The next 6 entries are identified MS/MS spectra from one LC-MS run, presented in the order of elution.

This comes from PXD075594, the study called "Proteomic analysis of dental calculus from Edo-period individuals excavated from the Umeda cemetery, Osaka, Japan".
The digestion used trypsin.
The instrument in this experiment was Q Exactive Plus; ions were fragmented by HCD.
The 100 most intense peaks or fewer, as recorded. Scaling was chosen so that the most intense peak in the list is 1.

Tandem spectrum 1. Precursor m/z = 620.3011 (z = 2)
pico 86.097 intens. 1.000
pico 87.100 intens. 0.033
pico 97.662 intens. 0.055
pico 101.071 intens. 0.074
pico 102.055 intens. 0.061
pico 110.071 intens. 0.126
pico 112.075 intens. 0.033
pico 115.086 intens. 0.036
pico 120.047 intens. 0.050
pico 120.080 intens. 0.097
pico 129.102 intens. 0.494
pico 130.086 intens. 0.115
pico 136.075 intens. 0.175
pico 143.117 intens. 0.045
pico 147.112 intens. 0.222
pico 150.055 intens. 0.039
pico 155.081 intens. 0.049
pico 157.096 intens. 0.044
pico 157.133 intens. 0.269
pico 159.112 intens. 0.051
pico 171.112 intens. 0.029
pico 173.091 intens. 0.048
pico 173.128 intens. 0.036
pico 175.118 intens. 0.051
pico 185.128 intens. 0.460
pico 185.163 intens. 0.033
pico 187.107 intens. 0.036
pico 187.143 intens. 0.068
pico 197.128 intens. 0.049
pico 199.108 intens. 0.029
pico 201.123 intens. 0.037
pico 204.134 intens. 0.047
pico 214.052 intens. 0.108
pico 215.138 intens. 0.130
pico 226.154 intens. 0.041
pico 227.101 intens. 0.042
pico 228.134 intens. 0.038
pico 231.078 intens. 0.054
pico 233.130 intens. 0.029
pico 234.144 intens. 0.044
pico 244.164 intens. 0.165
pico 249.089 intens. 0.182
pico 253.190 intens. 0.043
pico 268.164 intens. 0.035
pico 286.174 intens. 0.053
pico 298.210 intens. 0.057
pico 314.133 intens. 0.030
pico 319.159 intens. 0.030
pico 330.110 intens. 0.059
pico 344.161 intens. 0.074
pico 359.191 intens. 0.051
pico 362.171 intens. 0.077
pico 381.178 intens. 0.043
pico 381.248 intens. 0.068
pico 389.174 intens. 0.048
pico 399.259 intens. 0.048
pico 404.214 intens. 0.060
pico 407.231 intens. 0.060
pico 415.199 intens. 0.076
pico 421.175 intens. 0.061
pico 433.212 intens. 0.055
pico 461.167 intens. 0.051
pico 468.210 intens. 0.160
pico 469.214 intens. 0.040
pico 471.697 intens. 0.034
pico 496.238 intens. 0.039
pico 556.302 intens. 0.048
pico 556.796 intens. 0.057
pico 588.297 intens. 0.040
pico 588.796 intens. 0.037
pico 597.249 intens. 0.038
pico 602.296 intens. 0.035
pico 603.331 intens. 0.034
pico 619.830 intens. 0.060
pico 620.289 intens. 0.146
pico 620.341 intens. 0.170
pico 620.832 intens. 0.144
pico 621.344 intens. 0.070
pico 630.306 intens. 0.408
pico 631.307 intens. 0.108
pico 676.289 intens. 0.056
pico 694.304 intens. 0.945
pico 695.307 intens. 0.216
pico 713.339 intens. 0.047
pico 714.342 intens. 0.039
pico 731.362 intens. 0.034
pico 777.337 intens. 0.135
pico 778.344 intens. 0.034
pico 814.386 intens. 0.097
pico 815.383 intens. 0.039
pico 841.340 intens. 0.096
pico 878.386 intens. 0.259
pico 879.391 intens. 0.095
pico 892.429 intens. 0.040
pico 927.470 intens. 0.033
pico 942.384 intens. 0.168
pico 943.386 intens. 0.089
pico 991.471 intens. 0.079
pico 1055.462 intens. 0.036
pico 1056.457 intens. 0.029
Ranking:
1. LAITM[+15.9949]PESM[+15.9949]SK: very strong
Mods: oxidation on M5 and oxidation on M9
Chemical formula: C51H90N12O19S2
Identified fragments:
m/z 86.097: L/I immonium
m/z 694.304: y6
m/z 129.102: y1-H2O
m/z 185.128: b2
m/z 630.306: y6-CH4SO
m/z 157.133: a2
m/z 878.386: y8-CH4SO
m/z 147.112: y1
m/z 695.307: y6 isotope
m/z 249.089: TM[+15.9949] internal
m/z 942.384: y8
m/z 468.210: y4
m/z 777.337: y7-CH4SO
m/z 215.138: IT internal
m/z 130.086: y1-NH3
m/z 631.307: y6-CH4SO isotope
m/z 841.340: y7
m/z 879.391: y8-CH4SO isotope
m/z 943.386: y8 isotope
m/z 991.471: y9-CH4SO
m/z 362.171: ITM[+15.9949] internal
m/z 344.161: ITM[+15.9949]-H2O internal
m/z 381.248: b4-H2O
m/z 187.143: IT-CO internal
m/z 421.175: y7++
m/z 102.055: E immonium
m/z 404.214: y4-CH4SO
m/z 298.210: b3
m/z 676.289: y6-H2O
m/z 433.212: AITM[+15.9949] internal
m/z 231.078: TM[+15.9949]-H2O internal
m/z 286.174: AIT internal
m/z 461.167: M[+15.9949]PES internal
m/z 197.128: IT-H2O internal
m/z 389.174: y7-CH4SO++
m/z 399.259: b4
m/z 234.144: y2
m/z 381.178: y3
m/z 227.101: PE internal
m/z 588.297: precursor-CH4SO++
m/z 469.214: y4 isotope
m/z 597.249: y5
m/z 588.796: precursor-CH4SO++ isotope
m/z 1055.462: y9
m/z 268.164: AIT-H2O internal
m/z 471.697: y8++
m/z 778.344: y7-CH4SO isotope
m/z 87.100: L/I immonium isotope
m/z 314.133: PES internal
m/z 1056.457: y9 isotope
m/z 199.108: PE-CO internal

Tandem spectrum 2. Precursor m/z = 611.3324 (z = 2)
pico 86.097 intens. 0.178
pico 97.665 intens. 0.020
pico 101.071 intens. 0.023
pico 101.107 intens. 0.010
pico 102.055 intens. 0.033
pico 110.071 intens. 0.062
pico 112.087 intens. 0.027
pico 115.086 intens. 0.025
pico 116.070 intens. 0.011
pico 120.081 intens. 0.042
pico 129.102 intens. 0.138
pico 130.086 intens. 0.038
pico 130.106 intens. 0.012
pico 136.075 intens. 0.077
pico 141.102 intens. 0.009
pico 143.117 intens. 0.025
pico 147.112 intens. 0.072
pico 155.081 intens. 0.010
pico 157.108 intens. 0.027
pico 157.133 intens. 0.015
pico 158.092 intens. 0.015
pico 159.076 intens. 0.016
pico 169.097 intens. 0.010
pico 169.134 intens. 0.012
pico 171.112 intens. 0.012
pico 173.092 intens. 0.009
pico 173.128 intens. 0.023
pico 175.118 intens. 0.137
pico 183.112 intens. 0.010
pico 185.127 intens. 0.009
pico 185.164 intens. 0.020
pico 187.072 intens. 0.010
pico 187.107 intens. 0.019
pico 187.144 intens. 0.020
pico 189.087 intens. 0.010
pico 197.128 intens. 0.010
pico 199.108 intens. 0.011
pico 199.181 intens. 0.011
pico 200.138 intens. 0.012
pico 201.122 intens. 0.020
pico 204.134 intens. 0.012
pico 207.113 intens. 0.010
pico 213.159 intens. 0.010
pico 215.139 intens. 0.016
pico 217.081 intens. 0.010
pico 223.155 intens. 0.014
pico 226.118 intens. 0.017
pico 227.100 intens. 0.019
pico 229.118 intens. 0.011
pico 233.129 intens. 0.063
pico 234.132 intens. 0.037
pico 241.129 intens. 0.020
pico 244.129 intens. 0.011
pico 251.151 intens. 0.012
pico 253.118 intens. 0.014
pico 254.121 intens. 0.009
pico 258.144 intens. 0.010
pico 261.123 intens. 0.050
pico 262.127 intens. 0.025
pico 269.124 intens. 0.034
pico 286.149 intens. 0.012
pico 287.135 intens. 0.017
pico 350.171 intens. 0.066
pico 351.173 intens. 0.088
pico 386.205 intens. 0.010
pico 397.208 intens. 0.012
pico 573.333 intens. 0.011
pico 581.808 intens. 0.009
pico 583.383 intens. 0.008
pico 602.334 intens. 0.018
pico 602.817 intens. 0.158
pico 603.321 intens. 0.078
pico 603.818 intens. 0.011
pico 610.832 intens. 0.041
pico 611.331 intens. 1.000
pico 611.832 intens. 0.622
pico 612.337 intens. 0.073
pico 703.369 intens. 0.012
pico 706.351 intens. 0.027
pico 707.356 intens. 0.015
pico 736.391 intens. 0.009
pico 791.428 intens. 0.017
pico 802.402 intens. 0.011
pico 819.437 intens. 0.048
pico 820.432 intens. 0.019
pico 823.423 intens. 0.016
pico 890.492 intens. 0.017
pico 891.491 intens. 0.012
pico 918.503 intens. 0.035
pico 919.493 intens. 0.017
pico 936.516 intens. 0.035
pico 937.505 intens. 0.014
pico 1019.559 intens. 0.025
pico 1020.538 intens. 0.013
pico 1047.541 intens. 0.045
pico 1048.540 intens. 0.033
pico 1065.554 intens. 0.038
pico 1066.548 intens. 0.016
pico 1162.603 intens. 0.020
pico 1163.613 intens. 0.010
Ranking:
1. REISYGLVER: very strong
Mods: none
Chemical formula: C53H88N16O17
Identified fragments:
m/z 611.331: precursor++
m/z 611.832: precursor++ isotope
m/z 86.097: L/I immonium
m/z 602.817: precursor-NH3++
m/z 175.118: y1
m/z 603.321: precursor-NH3++ isotope
m/z 136.075: Y immonium
m/z 612.337: precursor++ 2nd isotope
m/z 819.437: b7
m/z 1047.541: b9
m/z 1065.554: y9
m/z 936.516: y8
m/z 918.503: b8
m/z 269.124: b2-NH3
m/z 1048.540: b9 isotope
m/z 102.055: E immonium
m/z 157.108: y1-H2O
m/z 112.087: R-NH3 immonium
m/z 706.351: b6
m/z 602.334: precursor-H2O++
m/z 919.493: y8-NH3
m/z 287.135: y2-NH3
m/z 1066.548: y9 isotope
m/z 823.423: y7
m/z 707.356: b6 isotope
m/z 158.092: y1-NH3
m/z 286.149: b2
m/z 802.402: b7-NH3
m/z 603.818: precursor-NH3++ 2nd isotope
m/z 573.333: y5
m/z 386.205: y3-NH3
m/z 736.391: y6

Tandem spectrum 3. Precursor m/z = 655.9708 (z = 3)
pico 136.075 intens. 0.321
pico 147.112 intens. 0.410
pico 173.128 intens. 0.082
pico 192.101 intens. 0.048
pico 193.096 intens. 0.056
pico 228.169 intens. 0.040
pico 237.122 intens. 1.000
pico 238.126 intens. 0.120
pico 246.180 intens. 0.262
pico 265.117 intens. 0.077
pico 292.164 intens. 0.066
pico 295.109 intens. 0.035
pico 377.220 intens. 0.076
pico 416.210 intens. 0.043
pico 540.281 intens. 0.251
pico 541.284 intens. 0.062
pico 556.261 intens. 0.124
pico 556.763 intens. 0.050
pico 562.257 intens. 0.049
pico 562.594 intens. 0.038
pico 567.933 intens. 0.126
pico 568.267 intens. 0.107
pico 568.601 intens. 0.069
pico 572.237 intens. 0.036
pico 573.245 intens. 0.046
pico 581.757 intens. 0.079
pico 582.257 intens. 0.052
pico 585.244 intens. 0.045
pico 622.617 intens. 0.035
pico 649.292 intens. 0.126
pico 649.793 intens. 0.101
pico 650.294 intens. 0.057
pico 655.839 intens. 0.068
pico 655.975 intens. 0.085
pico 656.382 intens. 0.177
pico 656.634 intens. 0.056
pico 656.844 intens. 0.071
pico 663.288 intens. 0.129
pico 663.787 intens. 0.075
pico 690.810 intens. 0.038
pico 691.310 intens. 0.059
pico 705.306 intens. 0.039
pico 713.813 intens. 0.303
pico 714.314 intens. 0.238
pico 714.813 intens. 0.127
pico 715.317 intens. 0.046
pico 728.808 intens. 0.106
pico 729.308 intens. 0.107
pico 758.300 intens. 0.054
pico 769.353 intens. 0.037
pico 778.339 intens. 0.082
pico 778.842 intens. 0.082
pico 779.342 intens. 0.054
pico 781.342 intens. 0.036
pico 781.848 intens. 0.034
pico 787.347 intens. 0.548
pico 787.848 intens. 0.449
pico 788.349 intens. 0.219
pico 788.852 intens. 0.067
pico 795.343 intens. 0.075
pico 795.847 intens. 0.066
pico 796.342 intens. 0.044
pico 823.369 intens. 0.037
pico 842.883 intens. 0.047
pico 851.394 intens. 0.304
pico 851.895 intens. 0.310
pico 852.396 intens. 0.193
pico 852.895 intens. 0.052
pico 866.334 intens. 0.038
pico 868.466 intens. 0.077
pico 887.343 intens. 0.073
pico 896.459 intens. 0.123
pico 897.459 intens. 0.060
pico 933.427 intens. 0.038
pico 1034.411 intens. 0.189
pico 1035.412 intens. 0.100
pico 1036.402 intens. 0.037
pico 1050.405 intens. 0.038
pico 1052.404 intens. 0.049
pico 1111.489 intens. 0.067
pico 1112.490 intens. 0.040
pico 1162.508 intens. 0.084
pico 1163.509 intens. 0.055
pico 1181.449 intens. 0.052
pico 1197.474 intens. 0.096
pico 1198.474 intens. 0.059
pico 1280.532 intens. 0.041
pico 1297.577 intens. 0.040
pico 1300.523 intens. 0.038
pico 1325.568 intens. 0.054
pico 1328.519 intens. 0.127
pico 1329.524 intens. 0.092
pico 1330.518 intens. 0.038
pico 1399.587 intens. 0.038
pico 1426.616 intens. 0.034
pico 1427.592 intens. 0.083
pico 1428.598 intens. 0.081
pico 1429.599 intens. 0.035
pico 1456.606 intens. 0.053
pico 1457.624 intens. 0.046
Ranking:
1. TYKFEGEARDNDYMVK: very strong
Mods: none
Chemical formula: C86H128N22O29S
Identified fragments:
m/z 237.122: a2
m/z 787.347: y13++
m/z 787.848: y13++ isotope
m/z 147.112: y1
m/z 136.075: Y immonium
m/z 851.895: y14++ isotope
m/z 851.394: y14++
m/z 713.813: b12++
m/z 246.180: y2
m/z 540.281: b4
m/z 714.314: b12++ isotope
m/z 788.349: y13++ 2nd isotope
m/z 852.396: y14++ 2nd isotope
m/z 714.813: b12++ 2nd isotope
m/z 567.933: y14+++
m/z 649.292: y11++
m/z 556.261: y9++
m/z 238.126: a2 isotope
m/z 568.267: y14+++ isotope
m/z 649.793: y11++ isotope
m/z 778.842: y13-H2O++ isotope
m/z 778.339: y13-H2O++
m/z 265.117: b2
m/z 377.220: y3
m/z 795.343: b13++
m/z 568.601: y14+++ 2nd isotope
m/z 788.852: y13++ 3rd isotope
m/z 795.847: b13++ isotope
m/z 292.164: YK internal
m/z 541.284: b4 isotope
m/z 650.294: y11++ 2nd isotope
m/z 779.342: y13-H2O++ 2nd isotope
m/z 852.895: y14++ 3rd isotope
m/z 556.763: y9++ isotope
m/z 842.883: y14-NH3++
m/z 715.317: b12++ 3rd isotope
m/z 796.342: b13++ 2nd isotope
m/z 228.169: y2-H2O
m/z 1297.577: y11
m/z 705.306: b12-NH3++
m/z 769.353: y6
m/z 295.109: YM internal
m/z 1426.616: b12

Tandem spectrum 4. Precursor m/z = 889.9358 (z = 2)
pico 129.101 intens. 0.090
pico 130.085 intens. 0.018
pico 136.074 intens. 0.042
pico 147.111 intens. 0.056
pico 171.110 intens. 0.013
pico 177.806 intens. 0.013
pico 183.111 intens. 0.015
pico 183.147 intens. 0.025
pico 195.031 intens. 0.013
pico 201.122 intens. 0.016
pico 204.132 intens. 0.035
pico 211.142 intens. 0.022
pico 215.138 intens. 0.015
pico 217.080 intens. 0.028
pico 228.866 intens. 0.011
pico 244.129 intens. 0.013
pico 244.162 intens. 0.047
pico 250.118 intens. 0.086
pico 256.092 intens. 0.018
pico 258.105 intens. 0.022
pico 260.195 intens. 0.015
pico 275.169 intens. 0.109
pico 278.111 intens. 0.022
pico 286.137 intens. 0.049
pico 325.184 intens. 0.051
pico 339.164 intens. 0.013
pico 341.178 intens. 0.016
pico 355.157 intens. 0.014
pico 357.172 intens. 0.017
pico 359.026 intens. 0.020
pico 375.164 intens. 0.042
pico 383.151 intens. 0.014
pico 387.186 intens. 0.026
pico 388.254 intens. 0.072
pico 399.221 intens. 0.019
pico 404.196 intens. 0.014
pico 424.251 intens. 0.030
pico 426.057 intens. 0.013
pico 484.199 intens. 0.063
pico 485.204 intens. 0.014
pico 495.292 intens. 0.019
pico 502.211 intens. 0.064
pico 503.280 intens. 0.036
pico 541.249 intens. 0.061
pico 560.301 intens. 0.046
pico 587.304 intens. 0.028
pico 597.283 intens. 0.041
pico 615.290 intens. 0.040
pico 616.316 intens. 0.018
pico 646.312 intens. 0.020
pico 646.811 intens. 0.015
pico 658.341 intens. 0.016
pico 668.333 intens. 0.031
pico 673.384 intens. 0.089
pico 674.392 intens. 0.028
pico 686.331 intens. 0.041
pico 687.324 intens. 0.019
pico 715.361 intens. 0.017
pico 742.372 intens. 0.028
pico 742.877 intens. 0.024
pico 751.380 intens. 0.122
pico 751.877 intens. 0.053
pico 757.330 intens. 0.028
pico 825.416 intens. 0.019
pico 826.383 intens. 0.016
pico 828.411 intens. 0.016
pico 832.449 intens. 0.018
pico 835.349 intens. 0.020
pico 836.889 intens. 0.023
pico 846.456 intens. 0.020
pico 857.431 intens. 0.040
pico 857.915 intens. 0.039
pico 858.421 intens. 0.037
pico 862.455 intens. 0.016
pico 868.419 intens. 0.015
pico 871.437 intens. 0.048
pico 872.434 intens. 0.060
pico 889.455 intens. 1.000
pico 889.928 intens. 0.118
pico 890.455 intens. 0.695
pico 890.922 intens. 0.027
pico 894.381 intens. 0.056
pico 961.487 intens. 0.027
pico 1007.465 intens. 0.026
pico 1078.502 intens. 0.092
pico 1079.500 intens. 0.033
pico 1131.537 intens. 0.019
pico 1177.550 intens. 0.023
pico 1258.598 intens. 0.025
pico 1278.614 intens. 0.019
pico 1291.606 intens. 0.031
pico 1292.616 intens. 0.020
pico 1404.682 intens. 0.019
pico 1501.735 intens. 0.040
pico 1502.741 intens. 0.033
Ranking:
1. NYPINVALHTDHC[+57.0215]PK: very strong
Mods: carbamidomethylation on C13
Chemical formula: C78H119N23O23S
Identified fragments:
m/z 751.380: y13++
m/z 889.928: precursor++
m/z 1078.502: y9
m/z 129.101: y1-H2O
m/z 250.118: a2
m/z 541.249: y4
m/z 147.111: y1
m/z 894.381: y7
m/z 751.877: y13++ isotope
m/z 325.184: PIN internal
m/z 244.162: y2
m/z 375.164: b3
m/z 136.074: Y immonium
m/z 1501.735: y13
m/z 1502.741: y13 isotope
m/z 1079.500: y9 isotope
m/z 1291.606: y11
m/z 424.251: PINV internal
m/z 742.372: y13-H2O++
m/z 757.330: y6
m/z 1007.465: y8
m/z 742.877: y13-H2O++ isotope
m/z 1177.550: y10
m/z 278.111: b2
m/z 1292.616: y11 isotope
m/z 646.312: y11++
m/z 1404.682: y12
m/z 495.292: PINVA internal
m/z 130.085: y1-NH3
m/z 646.811: y11++ isotope
m/z 404.196: y3

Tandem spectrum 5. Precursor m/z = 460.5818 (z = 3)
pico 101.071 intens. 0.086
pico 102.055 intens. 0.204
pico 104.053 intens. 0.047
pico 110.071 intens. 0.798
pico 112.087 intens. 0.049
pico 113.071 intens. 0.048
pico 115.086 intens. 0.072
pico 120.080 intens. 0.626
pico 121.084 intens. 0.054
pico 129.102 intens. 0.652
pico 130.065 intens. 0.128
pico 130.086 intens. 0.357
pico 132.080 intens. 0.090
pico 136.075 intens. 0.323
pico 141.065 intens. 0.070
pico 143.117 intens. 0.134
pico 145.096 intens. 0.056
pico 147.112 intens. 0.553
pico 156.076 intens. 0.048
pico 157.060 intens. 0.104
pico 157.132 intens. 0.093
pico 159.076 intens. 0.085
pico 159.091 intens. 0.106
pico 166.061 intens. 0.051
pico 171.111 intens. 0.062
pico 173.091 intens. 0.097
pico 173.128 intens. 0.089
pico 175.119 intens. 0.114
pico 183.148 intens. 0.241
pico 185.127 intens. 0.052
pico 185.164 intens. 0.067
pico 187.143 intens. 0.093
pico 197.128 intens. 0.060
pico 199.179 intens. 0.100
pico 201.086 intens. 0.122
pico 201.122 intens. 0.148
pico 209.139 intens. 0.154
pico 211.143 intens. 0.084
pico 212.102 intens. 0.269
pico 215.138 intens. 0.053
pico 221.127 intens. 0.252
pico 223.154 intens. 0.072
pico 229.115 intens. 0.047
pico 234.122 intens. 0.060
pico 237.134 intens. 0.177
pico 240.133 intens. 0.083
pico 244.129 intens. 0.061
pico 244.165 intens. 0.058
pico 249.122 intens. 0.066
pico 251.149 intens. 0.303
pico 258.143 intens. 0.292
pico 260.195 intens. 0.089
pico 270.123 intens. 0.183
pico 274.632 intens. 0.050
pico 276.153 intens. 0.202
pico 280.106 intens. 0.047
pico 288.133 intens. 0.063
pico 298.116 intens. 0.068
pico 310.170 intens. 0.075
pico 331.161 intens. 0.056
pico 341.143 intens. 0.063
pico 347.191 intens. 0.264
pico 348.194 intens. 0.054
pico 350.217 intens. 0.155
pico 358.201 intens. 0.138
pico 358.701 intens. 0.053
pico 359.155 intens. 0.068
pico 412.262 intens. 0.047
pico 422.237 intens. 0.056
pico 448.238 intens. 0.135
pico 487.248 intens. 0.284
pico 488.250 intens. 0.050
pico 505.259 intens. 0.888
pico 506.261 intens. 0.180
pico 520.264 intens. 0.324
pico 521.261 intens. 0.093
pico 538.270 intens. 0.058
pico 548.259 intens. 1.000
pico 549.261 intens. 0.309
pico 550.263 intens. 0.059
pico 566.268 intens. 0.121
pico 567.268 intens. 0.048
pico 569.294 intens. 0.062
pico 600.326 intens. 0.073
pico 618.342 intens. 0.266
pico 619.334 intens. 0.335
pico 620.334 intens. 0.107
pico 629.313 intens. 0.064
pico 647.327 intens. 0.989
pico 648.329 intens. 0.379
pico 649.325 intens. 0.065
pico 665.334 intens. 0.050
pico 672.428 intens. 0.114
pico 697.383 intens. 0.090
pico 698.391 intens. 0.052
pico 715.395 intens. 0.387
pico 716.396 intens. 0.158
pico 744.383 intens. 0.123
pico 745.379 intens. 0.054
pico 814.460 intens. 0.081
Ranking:
1. EWLHVPLGTAEK: very strong
Mods: none
Chemical formula: C64H98N16O18
Identified fragments:
m/z 548.259: b4-H2O
m/z 647.327: b5-H2O
m/z 505.259: y5
m/z 110.071: H immonium
m/z 129.102: y1-H2O
m/z 147.112: y1
m/z 715.395: y7
m/z 648.329: b5-H2O isotope
m/z 130.086: y1-NH3
m/z 549.261: b4-H2O isotope
m/z 251.149: LH internal
m/z 258.143: y2-H2O
m/z 487.248: y5-H2O
m/z 618.342: y6
m/z 347.191: y3
m/z 183.148: PL-CO internal
m/z 102.055: a1
m/z 276.153: y2
m/z 506.261: y5 isotope
m/z 237.134: HV internal
m/z 716.396: y7 isotope
m/z 350.217: LHV internal
m/z 209.139: HV-CO internal
m/z 358.201: y7++
m/z 448.238: y4
m/z 143.117: LG-CO internal
m/z 744.383: b6-H2O
m/z 201.086: AE internal
m/z 566.268: b4
m/z 159.091: W immonium
m/z 173.091: TA internal
m/z 697.383: y7-H2O
m/z 159.076: GT internal
m/z 211.143: PL internal
m/z 814.460: y8
m/z 600.326: y6-H2O
m/z 223.154: LH-CO internal
m/z 141.065: GT-H2O internal
m/z 298.116: b2-H2O
m/z 359.155: GTAE internal
m/z 288.133: a2
m/z 171.111: LG internal
m/z 244.129: y5-H2O++
m/z 197.128: VP internal
m/z 550.263: b4-H2O 2nd isotope
m/z 538.270: a4
m/z 145.096: TA-CO internal
m/z 348.194: y3 isotope
m/z 358.701: y7++ isotope
m/z 698.391: y7-H2O isotope
m/z 665.334: b5
m/z 488.250: y5-H2O isotope
m/z 274.632: b4-H2O++
m/z 567.268: b4 isotope

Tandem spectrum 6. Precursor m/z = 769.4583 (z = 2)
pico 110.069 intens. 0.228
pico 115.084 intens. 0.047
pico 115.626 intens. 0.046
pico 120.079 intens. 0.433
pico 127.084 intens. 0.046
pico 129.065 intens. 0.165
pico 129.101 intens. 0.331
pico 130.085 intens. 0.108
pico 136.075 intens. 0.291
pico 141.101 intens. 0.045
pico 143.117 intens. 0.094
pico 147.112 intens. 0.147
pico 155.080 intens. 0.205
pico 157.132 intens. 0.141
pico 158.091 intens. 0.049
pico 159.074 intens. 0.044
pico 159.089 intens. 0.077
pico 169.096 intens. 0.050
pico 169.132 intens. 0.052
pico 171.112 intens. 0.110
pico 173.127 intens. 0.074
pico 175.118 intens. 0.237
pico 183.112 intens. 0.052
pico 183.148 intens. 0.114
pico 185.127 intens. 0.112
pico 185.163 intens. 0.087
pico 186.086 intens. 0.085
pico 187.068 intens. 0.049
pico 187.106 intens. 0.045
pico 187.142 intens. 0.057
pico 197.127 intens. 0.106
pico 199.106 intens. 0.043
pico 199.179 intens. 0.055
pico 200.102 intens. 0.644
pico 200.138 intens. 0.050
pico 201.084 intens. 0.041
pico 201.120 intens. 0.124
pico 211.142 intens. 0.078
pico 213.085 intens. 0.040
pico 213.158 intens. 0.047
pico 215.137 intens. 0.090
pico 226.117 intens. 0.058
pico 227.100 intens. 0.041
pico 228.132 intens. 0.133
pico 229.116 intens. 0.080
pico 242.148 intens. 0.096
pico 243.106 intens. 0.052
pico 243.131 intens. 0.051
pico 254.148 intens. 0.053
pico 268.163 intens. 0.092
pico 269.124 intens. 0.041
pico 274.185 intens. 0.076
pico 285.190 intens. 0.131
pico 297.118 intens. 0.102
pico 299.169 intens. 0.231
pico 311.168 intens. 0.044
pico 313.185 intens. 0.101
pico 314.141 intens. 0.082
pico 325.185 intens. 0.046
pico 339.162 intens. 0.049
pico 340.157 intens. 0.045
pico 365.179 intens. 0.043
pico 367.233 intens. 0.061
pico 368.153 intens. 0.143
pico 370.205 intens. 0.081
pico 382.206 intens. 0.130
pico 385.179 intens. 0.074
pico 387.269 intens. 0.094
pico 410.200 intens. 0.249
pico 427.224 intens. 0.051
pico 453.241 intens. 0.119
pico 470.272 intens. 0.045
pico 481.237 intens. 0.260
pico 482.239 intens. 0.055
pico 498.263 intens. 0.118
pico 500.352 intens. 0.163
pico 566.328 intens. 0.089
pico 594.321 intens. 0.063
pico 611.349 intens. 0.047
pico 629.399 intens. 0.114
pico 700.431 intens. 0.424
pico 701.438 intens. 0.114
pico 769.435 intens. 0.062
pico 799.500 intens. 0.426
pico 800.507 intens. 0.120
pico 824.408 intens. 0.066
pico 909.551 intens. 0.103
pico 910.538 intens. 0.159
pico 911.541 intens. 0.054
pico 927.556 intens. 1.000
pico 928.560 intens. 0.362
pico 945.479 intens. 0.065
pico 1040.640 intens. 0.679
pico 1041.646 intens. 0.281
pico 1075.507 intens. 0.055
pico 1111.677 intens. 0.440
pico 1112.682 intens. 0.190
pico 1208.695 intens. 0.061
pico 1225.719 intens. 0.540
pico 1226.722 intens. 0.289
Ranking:
1. GAALNAIQVAELLVR: very strong
Mods: none
Chemical formula: C68H120N20O20
Identified fragments:
m/z 927.556: y8
m/z 1040.640: y9
m/z 200.102: b3
m/z 1225.719: y11
m/z 1111.677: y10
m/z 799.500: y7
m/z 700.431: y6
m/z 928.560: y8 isotope
m/z 1226.722: y11 isotope
m/z 1041.646: y9 isotope
m/z 481.237: b6-NH3
m/z 410.200: b5-NH3
m/z 175.118: y1
m/z 299.169: ALN internal
m/z 1112.682: y10 isotope
m/z 129.065: b2
m/z 500.352: y4
m/z 910.538: y8-NH3
m/z 157.132: AL-CO internal
m/z 228.132: LN internal
m/z 285.190: a4
m/z 800.507: y7 isotope
m/z 498.263: b6
m/z 629.399: y5
m/z 701.438: y6 isotope
m/z 185.127: AL internal
m/z 171.112: VA internal
m/z 909.551: y8-H2O
m/z 313.185: b4
m/z 242.148: IQ internal
m/z 143.117: VA-CO internal
m/z 387.269: y3
m/z 215.137: EL-CO internal
m/z 185.163: LV-CO internal
m/z 186.086: NA internal
m/z 370.205: AALN internal
m/z 274.185: y2
m/z 594.321: b7-NH3
m/z 1208.695: y11-NH3
m/z 482.239: b6-NH3 isotope
m/z 911.541: y8-NH3 isotope
m/z 243.131: EL internal
m/z 427.224: b5
m/z 200.138: LN-CO internal
m/z 158.091: y1-NH3
m/z 611.349: b7
m/z 213.158: LV internal
m/z 470.272: a6
m/z 201.084: AE internal